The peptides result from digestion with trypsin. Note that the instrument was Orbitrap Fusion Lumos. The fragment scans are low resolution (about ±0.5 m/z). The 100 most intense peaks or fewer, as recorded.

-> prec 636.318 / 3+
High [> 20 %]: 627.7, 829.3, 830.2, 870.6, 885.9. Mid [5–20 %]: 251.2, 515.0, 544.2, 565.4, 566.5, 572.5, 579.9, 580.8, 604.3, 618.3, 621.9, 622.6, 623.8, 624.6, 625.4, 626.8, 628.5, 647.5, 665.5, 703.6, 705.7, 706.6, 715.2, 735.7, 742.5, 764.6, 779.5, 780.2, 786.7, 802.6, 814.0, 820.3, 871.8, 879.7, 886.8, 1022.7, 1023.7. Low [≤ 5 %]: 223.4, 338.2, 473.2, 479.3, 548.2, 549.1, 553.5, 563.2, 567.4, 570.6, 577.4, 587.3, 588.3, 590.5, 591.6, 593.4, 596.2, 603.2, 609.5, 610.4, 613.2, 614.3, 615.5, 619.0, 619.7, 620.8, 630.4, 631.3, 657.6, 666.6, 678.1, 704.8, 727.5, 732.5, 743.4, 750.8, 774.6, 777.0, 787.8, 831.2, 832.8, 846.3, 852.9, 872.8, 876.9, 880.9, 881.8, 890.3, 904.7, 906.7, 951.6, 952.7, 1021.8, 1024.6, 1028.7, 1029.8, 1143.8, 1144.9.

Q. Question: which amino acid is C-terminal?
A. Lysine, K.

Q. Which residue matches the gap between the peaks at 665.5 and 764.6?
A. Difference 99.1, in line with valine (V) (residue mass 99.1).

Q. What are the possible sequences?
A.
1. HLVESVVDSAKDEYTSK [near certain, 99%]

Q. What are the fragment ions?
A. 829.3 -> y15^2, 627.7 -> y5, 885.9 -> y16^2, 870.6 -> y7, 628.5 -> y5 isotope, 715.2 -> y13^2, 820.3 -> y15-H2O^2, 515.0 -> y9^2, 879.7 -> b8, 742.5 -> y6, 871.8 -> y7 isotope, 665.5 -> b6, 764.6 -> b7, 743.4 -> y6 isotope, 1143.8 -> y10, 1028.7 -> y9, 666.6 -> b6 isotope, 1144.9 -> y10 isotope, 1029.8 -> y9 isotope

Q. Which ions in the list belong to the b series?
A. b6, b7 and b8.

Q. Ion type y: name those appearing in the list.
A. y5, y6, y7, y9, y10, y13, y15 and y16.